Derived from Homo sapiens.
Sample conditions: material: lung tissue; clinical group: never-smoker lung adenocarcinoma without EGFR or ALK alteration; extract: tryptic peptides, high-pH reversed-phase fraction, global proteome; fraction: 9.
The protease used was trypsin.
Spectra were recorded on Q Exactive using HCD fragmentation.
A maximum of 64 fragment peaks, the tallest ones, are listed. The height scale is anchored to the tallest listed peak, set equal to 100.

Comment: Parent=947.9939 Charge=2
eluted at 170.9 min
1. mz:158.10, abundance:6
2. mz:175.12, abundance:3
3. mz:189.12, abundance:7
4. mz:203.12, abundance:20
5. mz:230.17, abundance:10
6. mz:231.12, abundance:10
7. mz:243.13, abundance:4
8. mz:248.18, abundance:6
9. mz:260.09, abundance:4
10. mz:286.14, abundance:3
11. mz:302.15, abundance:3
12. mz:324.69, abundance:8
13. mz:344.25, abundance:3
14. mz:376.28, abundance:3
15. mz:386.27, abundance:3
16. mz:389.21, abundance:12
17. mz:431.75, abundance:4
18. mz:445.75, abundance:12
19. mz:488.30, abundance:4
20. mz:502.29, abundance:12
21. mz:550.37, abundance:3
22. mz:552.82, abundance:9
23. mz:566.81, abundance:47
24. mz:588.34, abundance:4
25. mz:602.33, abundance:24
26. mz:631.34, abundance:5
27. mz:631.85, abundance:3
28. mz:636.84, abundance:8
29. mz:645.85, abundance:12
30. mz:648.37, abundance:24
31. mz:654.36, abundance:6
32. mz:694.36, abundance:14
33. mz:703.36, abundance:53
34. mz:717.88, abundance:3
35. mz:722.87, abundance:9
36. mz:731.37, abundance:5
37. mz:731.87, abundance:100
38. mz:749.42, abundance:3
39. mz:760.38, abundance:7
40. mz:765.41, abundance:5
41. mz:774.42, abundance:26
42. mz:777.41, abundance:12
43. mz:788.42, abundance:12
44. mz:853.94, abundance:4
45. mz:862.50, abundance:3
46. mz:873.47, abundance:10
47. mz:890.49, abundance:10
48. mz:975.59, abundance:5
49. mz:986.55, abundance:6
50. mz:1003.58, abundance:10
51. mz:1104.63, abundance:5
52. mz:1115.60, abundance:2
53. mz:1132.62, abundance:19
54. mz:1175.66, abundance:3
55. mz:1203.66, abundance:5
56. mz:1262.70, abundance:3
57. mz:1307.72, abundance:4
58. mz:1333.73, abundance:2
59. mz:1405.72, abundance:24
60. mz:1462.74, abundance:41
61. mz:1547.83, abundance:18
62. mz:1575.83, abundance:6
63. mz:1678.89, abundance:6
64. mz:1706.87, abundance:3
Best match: (tmt)-RFDEILEASDGIMVA (confidence 0.99)
PTMs: a TMT 6/10/11-plex tag on the N-terminus
Elemental formula: C80[13C]4H136N19[15N]O27S
Share of listed intensity explained: 79%
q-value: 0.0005
Protein match: Pyruvate kinase PKM (PKM, P14618)
Location: 279-293
Protein's organism: Homo sapiens
Termini: one end was not made by the enzyme
Residues the ladder does not order: F2-D3, V14-A15
Annotation:
1. mz:158.10, abundance:6, id:?
2. mz:175.12, abundance:3, id:?
3. mz:189.12, abundance:7, id:y2
4. mz:203.12, abundance:20, id:internal-MV-CO
5. mz:230.17, abundance:10, id:intact tag
6. mz:231.12, abundance:10, id:internal-MV
7. mz:243.13, abundance:4, id:internal-EI
8. mz:248.18, abundance:6, id:?
9. mz:260.09, abundance:4, id:internal-SDG
10. mz:286.14, abundance:3, id:internal-DGI
11. mz:302.15, abundance:3, id:y3-H2O
12. mz:324.69, abundance:8, id:?
13. mz:344.25, abundance:3, id:?
14. mz:376.28, abundance:3, id:?
15. mz:386.27, abundance:3, id:b1
16. mz:389.21, abundance:12, id:?
17. mz:431.75, abundance:4, id:?
18. mz:445.75, abundance:12, id:?
19. mz:488.30, abundance:4, id:?
20. mz:502.29, abundance:12, id:?
21. mz:550.37, abundance:3, id:?
22. mz:552.82, abundance:9, id:?
23. mz:566.81, abundance:47, id:b7(2+)
24. mz:588.34, abundance:4, id:?
25. mz:602.33, abundance:24, id:b8(2+)
26. mz:631.34, abundance:5, id:b3-NH3
27. mz:631.85, abundance:3, id:?
28. mz:636.84, abundance:8, id:b9-H2O(2+)
29. mz:645.85, abundance:12, id:b9(2+)
30. mz:648.37, abundance:24, id:b3
31. mz:654.36, abundance:6, id:?
32. mz:694.36, abundance:14, id:b10-H2O(2+)
33. mz:703.36, abundance:53, id:b10(2+)
34. mz:717.88, abundance:3, id:?
35. mz:722.87, abundance:9, id:b11-H2O(2+)
36. mz:731.37, abundance:5, id:?
37. mz:731.87, abundance:100, id:b11(2+)
38. mz:749.42, abundance:3, id:a4
39. mz:760.38, abundance:7, id:b4-NH3
40. mz:765.41, abundance:5, id:?
41. mz:774.42, abundance:26, id:?
42. mz:777.41, abundance:12, id:b4
43. mz:788.42, abundance:12, id:b12(2+)
44. mz:853.94, abundance:4, id:b13(2+)
45. mz:862.50, abundance:3, id:a5
46. mz:873.47, abundance:10, id:b5-NH3
47. mz:890.49, abundance:10, id:b5
48. mz:975.59, abundance:5, id:a6
49. mz:986.55, abundance:6, id:b6-NH3
50. mz:1003.58, abundance:10, id:b6
51. mz:1104.63, abundance:5, id:a7
52. mz:1115.60, abundance:2, id:b7-NH3
53. mz:1132.62, abundance:19, id:b7
54. mz:1175.66, abundance:3, id:a8
55. mz:1203.66, abundance:5, id:b8
56. mz:1262.70, abundance:3, id:?
57. mz:1307.72, abundance:4, id:?
58. mz:1333.73, abundance:2, id:?
59. mz:1405.72, abundance:24, id:b10
60. mz:1462.74, abundance:41, id:b11
61. mz:1547.83, abundance:18, id:a12
62. mz:1575.83, abundance:6, id:b12
63. mz:1678.89, abundance:6, id:?
64. mz:1706.87, abundance:3, id:b13